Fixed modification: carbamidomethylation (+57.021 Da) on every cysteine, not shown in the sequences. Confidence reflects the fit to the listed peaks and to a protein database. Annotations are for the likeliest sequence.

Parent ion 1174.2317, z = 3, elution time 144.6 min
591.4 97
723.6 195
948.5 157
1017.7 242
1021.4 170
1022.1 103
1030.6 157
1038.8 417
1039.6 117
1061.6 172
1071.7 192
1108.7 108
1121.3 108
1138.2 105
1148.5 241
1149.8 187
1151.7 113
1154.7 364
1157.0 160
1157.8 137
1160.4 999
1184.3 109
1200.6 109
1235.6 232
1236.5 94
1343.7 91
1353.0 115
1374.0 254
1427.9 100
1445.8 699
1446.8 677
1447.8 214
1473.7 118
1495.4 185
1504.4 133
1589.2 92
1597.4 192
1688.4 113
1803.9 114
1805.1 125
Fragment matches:
591.4: y5
948.5: y8
1061.6: y9
1148.5: y10
1235.6: y11
1445.8: y13
723.6: y13++
1803.9: y16
1157.0: y20++
1038.8: b17++
1236.5: y11 13C
1805.1: y16 13C
First choice: ITNWNFTNFAK(carb)HTVDNEPLSSLEDLTDEVK (0.35); or another sequence or form (0.65)

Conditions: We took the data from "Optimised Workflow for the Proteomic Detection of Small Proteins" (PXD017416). The specimen is from Bacillus subtilis subsp. subtilis str. 168. Sample conditions: strain: 168 trp+; material: cells; extract: Lys-C digest; method: LTQ Orbitrap Elite, CID. Fragmentation technique: CID. Expect fragment mass errors of up to 0.5 m/z.